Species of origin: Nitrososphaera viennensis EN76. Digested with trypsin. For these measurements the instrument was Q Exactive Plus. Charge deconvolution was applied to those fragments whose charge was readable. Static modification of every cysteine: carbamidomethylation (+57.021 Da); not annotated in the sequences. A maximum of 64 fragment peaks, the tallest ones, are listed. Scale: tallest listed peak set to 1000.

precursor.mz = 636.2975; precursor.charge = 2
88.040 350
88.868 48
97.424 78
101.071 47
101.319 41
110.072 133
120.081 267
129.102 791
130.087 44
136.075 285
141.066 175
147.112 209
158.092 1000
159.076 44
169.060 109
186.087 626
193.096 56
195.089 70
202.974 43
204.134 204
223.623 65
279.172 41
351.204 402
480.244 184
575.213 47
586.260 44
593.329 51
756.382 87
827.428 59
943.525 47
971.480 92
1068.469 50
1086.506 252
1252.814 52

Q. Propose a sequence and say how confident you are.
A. NADGSAYIEFGK
Certainty: 0.99

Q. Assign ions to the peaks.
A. y1 (147.112), y2 (204.134), y3 (351.204), y4 (480.244), y5 (593.329), y6 (756.382), y7 (827.428), y9 (971.480), y10 (1086.506), b2 (186.087), b10 (1068.469), y1-18 (129.102), y1-17 (130.087), b2-17 (169.060), a2 (158.092), SA-18 internal (141.066), SA internal (159.076), D immonium (88.040), F immonium (120.081), Y immonium (136.075)

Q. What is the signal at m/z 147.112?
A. m/z 147.112 is y1: the last residue (K), charge 1+.

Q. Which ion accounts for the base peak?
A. The signal at m/z 158.092 is annotated a2: the first 2 residues (NA), charge 1+, minus CO.

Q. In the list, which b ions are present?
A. b2 and b10.